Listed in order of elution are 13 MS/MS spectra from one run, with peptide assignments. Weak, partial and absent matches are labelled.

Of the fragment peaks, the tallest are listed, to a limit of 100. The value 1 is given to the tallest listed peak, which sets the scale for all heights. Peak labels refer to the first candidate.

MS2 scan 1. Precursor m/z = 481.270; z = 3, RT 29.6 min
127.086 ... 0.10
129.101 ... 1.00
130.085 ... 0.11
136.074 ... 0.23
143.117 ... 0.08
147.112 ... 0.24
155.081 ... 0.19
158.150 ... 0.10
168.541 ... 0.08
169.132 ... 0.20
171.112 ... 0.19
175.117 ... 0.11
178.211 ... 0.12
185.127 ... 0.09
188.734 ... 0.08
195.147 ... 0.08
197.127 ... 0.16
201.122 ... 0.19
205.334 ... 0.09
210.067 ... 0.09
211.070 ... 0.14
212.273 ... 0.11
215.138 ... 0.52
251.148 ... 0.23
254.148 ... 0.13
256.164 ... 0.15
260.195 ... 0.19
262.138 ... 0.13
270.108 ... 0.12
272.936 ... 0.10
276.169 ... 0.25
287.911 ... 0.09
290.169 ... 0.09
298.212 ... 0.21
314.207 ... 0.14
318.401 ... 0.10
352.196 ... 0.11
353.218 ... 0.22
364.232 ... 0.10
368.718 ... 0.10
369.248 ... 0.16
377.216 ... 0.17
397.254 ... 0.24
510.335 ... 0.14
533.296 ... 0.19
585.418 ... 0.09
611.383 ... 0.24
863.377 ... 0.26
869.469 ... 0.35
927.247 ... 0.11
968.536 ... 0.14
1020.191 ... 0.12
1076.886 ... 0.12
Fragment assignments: none made
Match: no peptide assigned

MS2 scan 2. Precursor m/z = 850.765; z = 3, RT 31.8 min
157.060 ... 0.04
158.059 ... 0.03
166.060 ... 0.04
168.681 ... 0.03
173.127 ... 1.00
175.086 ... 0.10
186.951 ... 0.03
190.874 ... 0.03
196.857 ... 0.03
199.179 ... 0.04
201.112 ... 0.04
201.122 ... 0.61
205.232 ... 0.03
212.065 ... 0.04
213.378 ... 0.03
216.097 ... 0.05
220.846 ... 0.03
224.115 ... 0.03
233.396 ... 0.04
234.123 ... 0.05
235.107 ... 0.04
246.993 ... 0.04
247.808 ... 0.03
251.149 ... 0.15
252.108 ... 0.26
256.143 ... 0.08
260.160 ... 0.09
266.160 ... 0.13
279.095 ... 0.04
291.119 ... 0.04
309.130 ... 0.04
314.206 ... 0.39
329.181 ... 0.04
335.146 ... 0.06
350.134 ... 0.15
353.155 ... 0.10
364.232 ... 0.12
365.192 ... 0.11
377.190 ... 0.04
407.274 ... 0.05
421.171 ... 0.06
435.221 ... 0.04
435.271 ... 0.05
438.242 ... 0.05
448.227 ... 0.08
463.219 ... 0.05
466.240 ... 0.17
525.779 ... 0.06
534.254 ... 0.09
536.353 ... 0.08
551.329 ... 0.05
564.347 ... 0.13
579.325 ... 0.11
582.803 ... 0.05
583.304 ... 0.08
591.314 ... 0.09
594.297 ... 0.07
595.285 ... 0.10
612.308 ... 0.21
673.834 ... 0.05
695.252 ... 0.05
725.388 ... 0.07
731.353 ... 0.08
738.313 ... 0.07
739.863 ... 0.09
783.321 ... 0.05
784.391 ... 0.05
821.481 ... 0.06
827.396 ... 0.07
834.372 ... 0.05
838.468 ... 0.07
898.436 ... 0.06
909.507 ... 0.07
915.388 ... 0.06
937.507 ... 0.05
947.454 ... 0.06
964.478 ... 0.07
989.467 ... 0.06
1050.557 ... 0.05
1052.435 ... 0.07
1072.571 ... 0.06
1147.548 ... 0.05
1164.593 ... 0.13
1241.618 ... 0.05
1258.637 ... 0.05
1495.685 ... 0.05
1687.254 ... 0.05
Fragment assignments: a2 = 173.127, b2 = 201.122, NT internal = 216.097, HN-CO internal = 224.115, YA internal = 235.107, LH internal = 251.149, HN internal = 252.108, y2 = 260.160, HK internal = 266.160, DY internal = 279.095, b3 = 314.206, NTL internal = 329.181, HNT-H2O internal = 335.146, ADY internal = 350.134, HNT internal = 353.155, LLH internal = 364.232, IHN internal = 365.192, ADYA internal = 421.171, AIIH internal = 435.271, DYAI internal = 463.219, IHNT internal = 466.240, b9²⁺ = 525.779, a5 = 536.353, b5 = 564.347, b10²⁺ = 582.803, y10²⁺ = 594.297, y5-NH3 = 595.285, y5 = 612.308, b12-NH3²⁺ = 673.834, y6 = 725.388, b13-NH3²⁺ = 731.353, b13²⁺ = 739.863, b7 = 821.481, y7 = 838.468, y8 = 909.507, b9 = 1050.557, y9 = 1072.571, b10 = 1164.593, y11-NH3 = 1241.618, y11 = 1258.637
Match: SILLHKEDNNQADYAIIHNTLQ
Match confidence: confident
Molecular formula: C111H176N32O37 | Bond coverage: 14 of 21 | From protein: DNA-directed RNA polymerase subunit beta (rpoB, A5FIJ3) | Organism: Flavobacterium johnsoniae

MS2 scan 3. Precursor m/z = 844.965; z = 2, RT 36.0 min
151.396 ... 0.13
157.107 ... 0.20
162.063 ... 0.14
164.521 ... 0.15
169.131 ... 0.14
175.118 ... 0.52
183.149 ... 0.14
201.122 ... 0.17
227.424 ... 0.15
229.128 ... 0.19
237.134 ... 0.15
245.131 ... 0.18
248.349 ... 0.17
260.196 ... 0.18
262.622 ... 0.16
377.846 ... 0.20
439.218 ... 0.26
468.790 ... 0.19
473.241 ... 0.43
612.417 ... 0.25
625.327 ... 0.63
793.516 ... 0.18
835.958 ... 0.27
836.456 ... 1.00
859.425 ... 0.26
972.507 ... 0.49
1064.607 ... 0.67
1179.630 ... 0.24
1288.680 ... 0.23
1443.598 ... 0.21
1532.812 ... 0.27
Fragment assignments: y1-H2O = 157.107, y1 = 175.118, SI internal = 201.122, y2-NH3 = 229.128, b2-NH3 = 237.134, b5 = 625.327, prec-H2O²⁺ = 835.958, prec-NH3²⁺ = 836.456, b7 = 859.425, b8 = 972.507, y10 = 1064.607, y11 = 1179.630, y14 = 1532.812
Match: RPE(me)LDAYLVATSIAR
Match confidence: tentative

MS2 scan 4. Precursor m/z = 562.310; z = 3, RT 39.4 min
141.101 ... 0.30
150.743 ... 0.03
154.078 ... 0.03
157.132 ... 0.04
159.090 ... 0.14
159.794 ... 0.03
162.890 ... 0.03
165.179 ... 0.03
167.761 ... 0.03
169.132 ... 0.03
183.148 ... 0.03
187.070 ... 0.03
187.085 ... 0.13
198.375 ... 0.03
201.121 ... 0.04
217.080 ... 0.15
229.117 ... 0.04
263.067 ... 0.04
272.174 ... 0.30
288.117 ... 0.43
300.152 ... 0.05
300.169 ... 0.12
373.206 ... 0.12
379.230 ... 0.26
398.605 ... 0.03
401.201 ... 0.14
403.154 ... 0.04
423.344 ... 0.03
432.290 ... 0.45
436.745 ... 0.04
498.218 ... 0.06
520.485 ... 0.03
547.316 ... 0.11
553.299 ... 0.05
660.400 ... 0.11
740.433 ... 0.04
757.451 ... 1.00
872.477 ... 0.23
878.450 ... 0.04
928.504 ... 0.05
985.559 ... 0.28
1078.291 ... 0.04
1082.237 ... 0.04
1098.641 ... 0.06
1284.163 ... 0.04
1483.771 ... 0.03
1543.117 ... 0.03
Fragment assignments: imm(W) = 159.090, DA internal = 187.070, ID-CO internal = 201.121, TD internal = 217.080, ID internal = 229.117, a2 = 272.174, TDA internal = 288.117, DAI internal = 300.152, b2 = 300.169, y6²⁺ = 379.230, TDAI internal = 401.201, y3 = 432.290, y7²⁺ = 436.745, y4 = 547.316, y5 = 660.400, y6 = 757.451, y7 = 872.477, y8 = 985.559, y9 = 1098.641
Match: LWTDAIIDPLDTR(me2)K
Match confidence: leaning
Also possible: LWTDAIIDPLDTRK(me2) (doubtful)
The site of the modification is ambiguous.
From protein: Propionyl-CoA carboxylase (Fjoh_2546, A5FGV0) | Organism: Flavobacterium johnsoniae

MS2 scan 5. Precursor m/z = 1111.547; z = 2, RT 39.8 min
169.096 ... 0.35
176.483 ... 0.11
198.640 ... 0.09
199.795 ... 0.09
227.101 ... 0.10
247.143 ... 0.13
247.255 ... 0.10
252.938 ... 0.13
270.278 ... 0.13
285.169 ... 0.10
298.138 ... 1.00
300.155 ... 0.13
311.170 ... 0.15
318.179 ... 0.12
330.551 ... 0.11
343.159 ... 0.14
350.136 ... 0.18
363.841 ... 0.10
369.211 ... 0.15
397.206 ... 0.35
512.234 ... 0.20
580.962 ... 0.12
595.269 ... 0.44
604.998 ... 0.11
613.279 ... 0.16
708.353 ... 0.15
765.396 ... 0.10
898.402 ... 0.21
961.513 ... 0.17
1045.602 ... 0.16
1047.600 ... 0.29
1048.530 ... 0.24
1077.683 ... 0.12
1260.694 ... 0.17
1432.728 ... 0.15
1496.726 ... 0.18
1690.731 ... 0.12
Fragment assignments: b2 = 169.096, b3 = 298.138, AEV internal = 300.155, NDL internal = 343.159, a4 = 369.211, b4 = 397.206, b5 = 512.234, b6-H2O = 595.269, b6 = 613.279, b7-H2O = 708.353, b9 = 898.402, y9-CH4SO = 1048.530, y11-CH4SO = 1260.694, y13-CH4SO = 1432.728, y13 = 1496.726
Match: (+26)-AAEVDTLGDLVSFNKNDLM(ox)K
Match confidence: tentative

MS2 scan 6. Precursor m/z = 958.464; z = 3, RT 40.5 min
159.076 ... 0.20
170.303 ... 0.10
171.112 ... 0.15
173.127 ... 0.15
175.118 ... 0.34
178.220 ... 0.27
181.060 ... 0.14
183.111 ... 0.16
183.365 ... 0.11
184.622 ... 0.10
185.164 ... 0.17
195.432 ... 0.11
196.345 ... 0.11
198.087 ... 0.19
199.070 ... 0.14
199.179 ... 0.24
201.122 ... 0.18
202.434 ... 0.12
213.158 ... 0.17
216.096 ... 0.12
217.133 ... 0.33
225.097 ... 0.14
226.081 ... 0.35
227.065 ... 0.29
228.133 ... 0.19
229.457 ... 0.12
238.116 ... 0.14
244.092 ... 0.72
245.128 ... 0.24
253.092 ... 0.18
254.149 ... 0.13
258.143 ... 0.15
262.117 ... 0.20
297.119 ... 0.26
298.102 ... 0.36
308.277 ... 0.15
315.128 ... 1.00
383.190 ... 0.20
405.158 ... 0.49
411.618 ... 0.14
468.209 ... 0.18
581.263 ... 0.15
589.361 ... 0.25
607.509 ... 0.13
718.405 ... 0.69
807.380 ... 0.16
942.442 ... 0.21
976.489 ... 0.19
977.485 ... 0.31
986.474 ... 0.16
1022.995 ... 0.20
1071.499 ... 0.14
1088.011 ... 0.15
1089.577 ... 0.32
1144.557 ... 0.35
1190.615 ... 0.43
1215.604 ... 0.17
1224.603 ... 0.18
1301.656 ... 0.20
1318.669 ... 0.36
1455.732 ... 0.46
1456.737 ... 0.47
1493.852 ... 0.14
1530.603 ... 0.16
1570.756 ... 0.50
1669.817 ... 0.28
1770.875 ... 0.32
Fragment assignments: GT internal = 159.076, LG internal = 171.112, TV-CO internal = 173.127, y1 = 175.118, TV-H2O internal = 183.111, TV internal = 201.122, a2 = 216.096, PF-CO internal = 217.133, DH-CO internal = 225.097, b2-H2O = 226.081, b2-NH3 = 227.065, b2 = 244.092, PF internal = 245.128, DH internal = 253.092, b3-H2O = 297.119, b3-NH3 = 298.102, b3 = 315.128, PFC(cam) internal = 405.158, b5-NH3 = 468.209, y5 = 589.361, y6 = 718.405, y8 = 976.489, y9 = 1089.577, y19²⁺ = 1144.557, y10 = 1190.615, y11-NH3 = 1301.656, y11 = 1318.669, y12 = 1455.732, y12 13C = 1456.737, y13 = 1570.756, y14 = 1669.817, y15 = 1770.875
Match: QDALGTPFC(cam)ITVDHQTLE(me)DETVTIR
Match confidence: fairly confident
Also possible: QDALGTPFC(cam)ITVDHQTLED(me)ETVTIR (doubtful)
The site of the modification is ambiguous.
Molecular formula: C123H197N33O44S | Bond coverage: 14 of 24 | From protein: Glycine--tRNA ligase (glyQS, A5FLU2) | Organism: Flavobacterium johnsoniae

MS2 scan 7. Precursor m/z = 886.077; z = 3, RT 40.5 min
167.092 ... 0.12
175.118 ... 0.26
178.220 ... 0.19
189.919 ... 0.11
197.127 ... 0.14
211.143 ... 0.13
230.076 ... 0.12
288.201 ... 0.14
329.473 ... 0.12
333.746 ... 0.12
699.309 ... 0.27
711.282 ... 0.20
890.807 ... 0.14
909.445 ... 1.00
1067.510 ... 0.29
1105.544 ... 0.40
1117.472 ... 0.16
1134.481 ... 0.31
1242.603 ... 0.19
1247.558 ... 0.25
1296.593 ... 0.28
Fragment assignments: y1 = 175.118, PI internal = 211.143, ND internal = 230.076, y5 = 699.309, y7 = 909.445, y9 = 1067.510, b9 = 1134.481, b10 = 1247.558, y11 = 1296.593
Match: LQDYNHFSEIINDGTPIVM(diox)FDR
Match confidence: doubtful

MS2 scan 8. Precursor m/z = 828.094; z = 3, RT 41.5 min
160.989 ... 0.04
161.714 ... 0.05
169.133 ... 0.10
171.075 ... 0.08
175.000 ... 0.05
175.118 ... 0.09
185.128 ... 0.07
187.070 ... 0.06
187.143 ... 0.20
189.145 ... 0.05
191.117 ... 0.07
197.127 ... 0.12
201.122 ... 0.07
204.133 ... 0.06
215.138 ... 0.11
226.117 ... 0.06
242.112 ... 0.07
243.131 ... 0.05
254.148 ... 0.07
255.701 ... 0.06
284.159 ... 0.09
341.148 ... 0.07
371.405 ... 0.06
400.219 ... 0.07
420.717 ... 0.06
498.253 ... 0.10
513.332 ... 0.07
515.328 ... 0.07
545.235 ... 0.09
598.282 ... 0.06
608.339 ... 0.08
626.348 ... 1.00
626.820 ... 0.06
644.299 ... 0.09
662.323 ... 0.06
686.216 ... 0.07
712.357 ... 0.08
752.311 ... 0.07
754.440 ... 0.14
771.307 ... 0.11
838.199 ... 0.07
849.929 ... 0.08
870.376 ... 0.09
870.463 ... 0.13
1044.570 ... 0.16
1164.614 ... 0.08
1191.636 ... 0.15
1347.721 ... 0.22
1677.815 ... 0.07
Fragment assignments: DA internal = 187.070, a2 = 187.143, b2-H2O = 197.127, y2 = 204.133, b2 = 215.138, b3-H2O = 284.159, y6-H2O = 608.339, y6 = 626.348, y7 = 754.440, y9 = 1044.570, y10 = 1191.636, y12 = 1347.721
Match: ITSAFGSDAATIGVFFE(me)KPPVEGK
Match confidence: tentative

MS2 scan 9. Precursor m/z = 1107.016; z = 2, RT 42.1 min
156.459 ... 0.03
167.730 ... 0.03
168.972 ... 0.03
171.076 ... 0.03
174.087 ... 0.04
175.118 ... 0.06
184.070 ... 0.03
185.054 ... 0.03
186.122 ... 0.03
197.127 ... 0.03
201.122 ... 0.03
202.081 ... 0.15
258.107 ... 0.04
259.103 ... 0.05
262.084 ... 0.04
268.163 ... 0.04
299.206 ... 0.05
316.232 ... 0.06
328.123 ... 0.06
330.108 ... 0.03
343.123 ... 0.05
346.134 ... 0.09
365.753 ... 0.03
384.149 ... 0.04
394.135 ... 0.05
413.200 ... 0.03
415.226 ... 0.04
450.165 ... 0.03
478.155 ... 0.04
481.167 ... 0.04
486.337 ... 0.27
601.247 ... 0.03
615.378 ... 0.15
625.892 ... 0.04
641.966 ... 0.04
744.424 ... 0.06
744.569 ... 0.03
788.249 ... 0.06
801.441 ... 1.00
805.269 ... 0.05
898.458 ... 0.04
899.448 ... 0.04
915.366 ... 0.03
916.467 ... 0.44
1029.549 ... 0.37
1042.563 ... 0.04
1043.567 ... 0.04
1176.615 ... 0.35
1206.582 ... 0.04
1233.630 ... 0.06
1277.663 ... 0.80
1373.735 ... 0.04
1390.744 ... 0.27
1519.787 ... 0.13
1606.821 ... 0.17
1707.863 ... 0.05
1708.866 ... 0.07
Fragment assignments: a2 = 174.087, b2-H2O = 184.070, b2-NH3 = 185.054, y1-NH3 = 186.122, b2 = 202.081, b3 = 259.103, C(cam)T internal = 262.084, y2-NH3 = 299.206, y2 = 316.232, b4-H2O = 328.123, b4 = 346.134, C(cam)TSE internal = 478.155, y4 = 486.337, y5 = 615.378, y6 = 744.424, y7 = 801.441, b8-H2O = 805.269, y8-H2O = 898.458, y8-NH3 = 899.448, y8 = 916.467, y9 = 1029.549, y10 = 1176.615, y11 = 1277.663, y12 = 1390.744, y13 = 1519.787, y14 = 1606.821, y15 = 1707.863, y15 13C = 1708.866
Match: NSGSC(cam)TSEITFLDGEEGILR(me2)
Match confidence: leaning

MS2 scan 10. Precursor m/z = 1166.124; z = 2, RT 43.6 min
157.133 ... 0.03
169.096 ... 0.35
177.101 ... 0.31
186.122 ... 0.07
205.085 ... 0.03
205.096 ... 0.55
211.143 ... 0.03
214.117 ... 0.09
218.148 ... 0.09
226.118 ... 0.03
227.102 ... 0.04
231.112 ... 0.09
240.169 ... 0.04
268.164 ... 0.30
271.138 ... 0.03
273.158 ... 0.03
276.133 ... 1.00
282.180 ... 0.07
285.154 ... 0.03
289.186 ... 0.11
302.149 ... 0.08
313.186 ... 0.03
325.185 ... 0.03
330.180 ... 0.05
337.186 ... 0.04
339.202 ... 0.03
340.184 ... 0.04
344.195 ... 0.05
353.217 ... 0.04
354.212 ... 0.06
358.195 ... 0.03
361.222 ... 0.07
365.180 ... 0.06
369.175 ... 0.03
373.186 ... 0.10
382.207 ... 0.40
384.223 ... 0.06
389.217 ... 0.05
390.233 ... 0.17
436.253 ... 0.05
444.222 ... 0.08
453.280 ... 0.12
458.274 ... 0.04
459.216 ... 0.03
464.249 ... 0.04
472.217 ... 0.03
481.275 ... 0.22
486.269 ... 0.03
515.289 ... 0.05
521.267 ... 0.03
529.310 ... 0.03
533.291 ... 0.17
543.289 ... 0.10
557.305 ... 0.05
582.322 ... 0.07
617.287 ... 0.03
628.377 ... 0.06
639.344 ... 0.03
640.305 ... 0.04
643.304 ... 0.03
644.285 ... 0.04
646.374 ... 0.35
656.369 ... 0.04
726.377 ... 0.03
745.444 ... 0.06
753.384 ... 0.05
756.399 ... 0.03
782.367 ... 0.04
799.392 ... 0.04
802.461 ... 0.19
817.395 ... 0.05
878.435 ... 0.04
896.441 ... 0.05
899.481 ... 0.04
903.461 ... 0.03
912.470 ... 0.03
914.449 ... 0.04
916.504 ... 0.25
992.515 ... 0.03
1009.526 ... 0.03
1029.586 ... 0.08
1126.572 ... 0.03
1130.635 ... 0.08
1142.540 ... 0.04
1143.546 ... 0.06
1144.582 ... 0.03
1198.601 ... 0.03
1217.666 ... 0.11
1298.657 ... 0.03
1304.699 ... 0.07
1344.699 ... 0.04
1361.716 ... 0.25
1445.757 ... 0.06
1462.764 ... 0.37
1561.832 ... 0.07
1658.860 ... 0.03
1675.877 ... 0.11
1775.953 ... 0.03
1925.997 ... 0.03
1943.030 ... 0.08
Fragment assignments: PA internal = 169.096, a2 = 177.101, VN-CO internal = 186.122, b2 = 205.096, LP internal = 211.143, VN internal = 214.117, y2 = 218.148, PAV internal = 268.164, NGV internal = 271.138, b3 = 276.133, ALP internal = 282.180, AVN internal = 285.154, y3 = 289.186, VNV internal = 313.186, LE(me)T-H2O internal = 340.184, ALPA internal = 353.217, LE(me)T internal = 358.195, a4 = 361.222, PAVN internal = 382.207, AVNV internal = 384.223, b4 = 389.217, y4 = 390.233, a5 = 458.274, PAVNV internal = 481.275, b5 = 486.269, a6 = 529.310, y5 = 533.291, b6 = 557.305, PAVNVT internal = 582.322, a7 = 628.377, y6 = 646.374, b7 = 656.369, y7 = 745.444, b8-NH3 = 753.384, y8 = 802.461, y9-NH3 = 899.481, y9 = 916.504, y10 = 1029.586, y11 = 1130.635, y12 = 1217.666, y13 = 1304.699, y14-NH3 = 1344.699, y14 = 1361.716, y15 = 1462.764, y16 = 1561.832, y17-NH3 = 1658.860, y17 = 1675.877, y20-NH3 = 1925.997, y20 = 1943.030
Match: GFALPAVNVTGSSTINGVLE(me)TAAK
Match confidence: fairly confident
Molecular formula: C103H171N27O34 | Bond coverage: 21 of 23 | From protein: Fructose-bisphosphate aldolase (Fjoh_1463, A5FJW7) | Organism: Flavobacterium johnsoniae

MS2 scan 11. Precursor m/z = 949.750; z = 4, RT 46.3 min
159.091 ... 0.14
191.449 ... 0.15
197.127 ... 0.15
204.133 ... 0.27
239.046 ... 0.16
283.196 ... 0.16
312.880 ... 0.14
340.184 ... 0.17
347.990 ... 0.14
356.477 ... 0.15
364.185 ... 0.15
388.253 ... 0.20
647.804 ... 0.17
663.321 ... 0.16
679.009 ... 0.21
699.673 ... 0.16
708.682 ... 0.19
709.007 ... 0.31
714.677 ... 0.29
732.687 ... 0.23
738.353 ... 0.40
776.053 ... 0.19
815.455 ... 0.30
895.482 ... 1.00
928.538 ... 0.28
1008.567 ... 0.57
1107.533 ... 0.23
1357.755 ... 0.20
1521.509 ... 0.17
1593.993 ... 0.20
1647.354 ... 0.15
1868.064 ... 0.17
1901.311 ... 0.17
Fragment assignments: PV internal = 197.127, y2 = 204.133, y4 = 388.253, b18³⁺ = 714.677, b19³⁺ = 738.353, b20³⁺ = 776.053, y8 = 815.455, b7 = 895.482, y9 = 928.538, b8 = 1008.567, y14 = 1357.755
Match: (+26)-RLIEELDIPVM(ox)HDDQHGTAIISSAALINALELAGK
Match confidence: doubtful

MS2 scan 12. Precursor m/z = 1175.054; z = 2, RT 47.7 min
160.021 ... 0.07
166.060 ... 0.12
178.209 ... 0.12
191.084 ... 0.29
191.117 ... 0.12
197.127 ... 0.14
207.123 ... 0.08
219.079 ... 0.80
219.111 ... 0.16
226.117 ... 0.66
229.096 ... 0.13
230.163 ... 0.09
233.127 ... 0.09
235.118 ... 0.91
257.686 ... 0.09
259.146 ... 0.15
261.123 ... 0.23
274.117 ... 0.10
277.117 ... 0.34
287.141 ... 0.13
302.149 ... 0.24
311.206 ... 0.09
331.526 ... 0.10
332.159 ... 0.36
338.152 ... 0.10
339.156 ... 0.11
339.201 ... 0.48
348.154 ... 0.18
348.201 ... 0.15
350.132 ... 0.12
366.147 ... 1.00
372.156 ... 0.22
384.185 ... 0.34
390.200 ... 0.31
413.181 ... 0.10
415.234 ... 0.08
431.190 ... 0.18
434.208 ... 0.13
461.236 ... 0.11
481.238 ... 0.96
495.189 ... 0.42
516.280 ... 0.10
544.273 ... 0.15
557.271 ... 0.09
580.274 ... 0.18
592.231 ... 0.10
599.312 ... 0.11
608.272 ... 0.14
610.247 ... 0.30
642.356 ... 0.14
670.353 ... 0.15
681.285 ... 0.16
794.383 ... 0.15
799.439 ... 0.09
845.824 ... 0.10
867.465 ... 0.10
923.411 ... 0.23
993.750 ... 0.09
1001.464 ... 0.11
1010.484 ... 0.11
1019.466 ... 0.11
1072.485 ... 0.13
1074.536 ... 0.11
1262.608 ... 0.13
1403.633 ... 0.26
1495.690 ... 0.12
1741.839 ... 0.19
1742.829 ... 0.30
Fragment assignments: a2 = 191.084, b2 = 219.079, b3-CH4SO = 302.149, PYA internal = 332.159, a3 = 338.152, LPQ internal = 339.201, AFE internal = 348.154, PHI internal = 348.201, AYD internal = 350.132, b3 = 366.147, y3 = 384.185, FEL internal = 390.200, b4-CH4SO = 431.190, AFEL internal = 461.236, y4 = 481.238, b4 = 495.189, b5-CH4SO = 544.273, a5 = 580.274, PQLPY internal = 599.312, b5 = 608.272, PYAYD internal = 610.247, PQLPYA internal = 670.353, PYAYDA internal = 681.285, y9 = 1072.485, y12 = 1403.633, y15 = 1741.839, y15 13C = 1742.829
Match: M(ox)AFELPQLPYAYDALEPHID
Match confidence: leaning

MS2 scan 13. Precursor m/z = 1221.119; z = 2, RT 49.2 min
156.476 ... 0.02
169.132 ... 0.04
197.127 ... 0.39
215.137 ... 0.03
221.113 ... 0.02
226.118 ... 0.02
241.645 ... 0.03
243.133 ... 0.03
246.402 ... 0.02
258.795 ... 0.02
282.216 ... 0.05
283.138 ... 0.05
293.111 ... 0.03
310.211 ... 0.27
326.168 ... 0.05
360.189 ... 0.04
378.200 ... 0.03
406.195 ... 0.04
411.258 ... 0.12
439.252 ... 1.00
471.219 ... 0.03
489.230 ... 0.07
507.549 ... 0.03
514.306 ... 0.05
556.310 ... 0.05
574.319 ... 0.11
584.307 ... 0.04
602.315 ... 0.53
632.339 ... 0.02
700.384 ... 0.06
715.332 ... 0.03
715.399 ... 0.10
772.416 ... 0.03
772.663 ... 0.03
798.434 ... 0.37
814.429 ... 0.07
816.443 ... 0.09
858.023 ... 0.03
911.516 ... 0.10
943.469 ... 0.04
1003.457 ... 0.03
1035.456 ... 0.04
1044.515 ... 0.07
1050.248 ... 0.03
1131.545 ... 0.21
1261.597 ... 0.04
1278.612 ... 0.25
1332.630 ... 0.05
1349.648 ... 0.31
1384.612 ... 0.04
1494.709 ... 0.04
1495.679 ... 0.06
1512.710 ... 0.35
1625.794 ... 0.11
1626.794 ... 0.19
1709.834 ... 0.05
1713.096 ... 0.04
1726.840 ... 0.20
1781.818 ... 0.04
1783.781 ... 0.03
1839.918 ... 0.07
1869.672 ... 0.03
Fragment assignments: a2 = 169.132, b2 = 197.127, LT internal = 215.137, IE internal = 243.133, a3 = 282.216, EY internal = 293.111, b3 = 310.211, YLT-H2O internal = 360.189, YLT internal = 378.200, IEY internal = 406.195, a4 = 411.258, b4 = 439.252, y4 = 514.306, a5 = 574.319, b5-H2O = 584.307, b5 = 602.315, y5 = 700.384, b6 = 715.399, b7-H2O = 798.434, y6 = 814.429, b7 = 816.443, b8-H2O = 911.516, y7 = 943.469, y8 = 1044.515, y9 = 1131.545, y10-NH3 = 1261.597, y10 = 1278.612, y11-NH3 = 1332.630, y11 = 1349.648, y12-H2O = 1494.709, y12-NH3 = 1495.679, y12 = 1512.710, y13 = 1625.794, y13 13C = 1626.794, y14 = 1726.840, y15 = 1839.918
Match: (+26)-LGIEYLTLYAFSTENWNRPK
Match confidence: fairly confident
Bond coverage: 15 of 19 | From protein: Isoprenyl transferase (Fjoh_1691, A5FJ91) | Organism: Flavobacterium johnsoniae

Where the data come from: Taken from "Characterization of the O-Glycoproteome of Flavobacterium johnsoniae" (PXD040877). This one is from Flavobacterium johnsoniae UW101. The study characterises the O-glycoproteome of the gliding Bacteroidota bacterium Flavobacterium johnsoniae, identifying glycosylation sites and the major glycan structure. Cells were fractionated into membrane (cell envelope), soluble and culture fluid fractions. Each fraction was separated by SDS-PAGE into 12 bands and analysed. Cells fractionated into membrane, soluble and culture fluid; SDS-PAGE, 12 gel bands excised, in-gel trypsin digestion; label-free LC-MS/MS on Orbitrap Fusion Lumos. Sample details: strain: UW101; material: soluble fraction; extract: SDS-PAGE gel bands, trypsin digest. Digestion was done with trypsin. MS used: Orbitrap Fusion Lumos.